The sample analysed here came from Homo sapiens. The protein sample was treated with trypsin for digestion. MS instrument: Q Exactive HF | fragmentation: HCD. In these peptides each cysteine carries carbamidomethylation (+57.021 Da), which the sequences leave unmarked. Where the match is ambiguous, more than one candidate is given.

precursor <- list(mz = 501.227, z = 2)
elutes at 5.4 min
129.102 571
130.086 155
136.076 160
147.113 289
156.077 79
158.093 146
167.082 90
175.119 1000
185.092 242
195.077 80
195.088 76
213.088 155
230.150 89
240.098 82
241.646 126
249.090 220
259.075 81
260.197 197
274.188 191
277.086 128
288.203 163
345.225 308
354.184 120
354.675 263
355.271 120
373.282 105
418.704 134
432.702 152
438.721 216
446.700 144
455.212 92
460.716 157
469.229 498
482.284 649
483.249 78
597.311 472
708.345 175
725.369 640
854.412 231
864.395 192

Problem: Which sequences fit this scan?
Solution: M[+15.9949]EQDHAVR, probability 99%

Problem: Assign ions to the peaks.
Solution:
y1-NH3: 158.09
y1: 175.12
b2-CH4SO: 213.09
y4^2: 241.65
a2: 249.09
b2-H2O: 259.08
y2: 274.19
b2: 277.09
y3: 345.23
y6-H2O^2: 354.18
y6-NH3^2: 354.68
y7-H2O^2: 418.70
precursor-CH4SO^2: 469.23
y4: 482.28
y5: 597.31
y6-NH3: 708.35
y6: 725.37
y7: 854.41

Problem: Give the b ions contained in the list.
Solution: b2.